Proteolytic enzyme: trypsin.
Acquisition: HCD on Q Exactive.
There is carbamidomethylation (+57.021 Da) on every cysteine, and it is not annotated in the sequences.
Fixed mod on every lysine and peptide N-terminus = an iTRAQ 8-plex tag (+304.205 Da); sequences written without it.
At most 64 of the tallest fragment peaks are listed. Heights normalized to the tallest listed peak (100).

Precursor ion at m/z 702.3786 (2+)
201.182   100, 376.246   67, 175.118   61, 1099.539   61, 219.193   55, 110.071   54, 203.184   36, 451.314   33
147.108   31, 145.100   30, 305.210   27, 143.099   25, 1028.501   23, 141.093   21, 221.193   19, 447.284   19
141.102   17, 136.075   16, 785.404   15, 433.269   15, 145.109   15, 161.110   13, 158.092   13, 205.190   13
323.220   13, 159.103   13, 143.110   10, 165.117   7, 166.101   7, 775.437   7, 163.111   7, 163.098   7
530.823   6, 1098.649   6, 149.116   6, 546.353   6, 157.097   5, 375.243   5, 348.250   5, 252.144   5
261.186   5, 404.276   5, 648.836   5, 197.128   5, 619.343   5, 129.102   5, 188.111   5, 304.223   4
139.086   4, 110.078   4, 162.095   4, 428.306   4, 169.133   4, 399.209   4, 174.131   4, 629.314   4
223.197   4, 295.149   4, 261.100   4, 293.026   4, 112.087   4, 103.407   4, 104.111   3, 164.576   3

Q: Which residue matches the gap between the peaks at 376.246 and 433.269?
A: The step is 57.023; glycine (G) has residue mass 57.021 and matches it.

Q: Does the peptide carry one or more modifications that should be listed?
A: No.

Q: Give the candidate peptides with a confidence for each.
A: {"AGWGVMVSHR": 0.95}

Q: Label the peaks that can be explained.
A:
110.07  Imm-H
112.09  Imm-R-NH3
158.09  y1-NH3
175.12  y1
295.15  y2-NH3
305.21  tag ion
348.25  a1
376.25  b1
399.21  y3
433.27  b2
619.34  b3
629.31  y5
775.44  b5
785.40  y7
1028.50  y9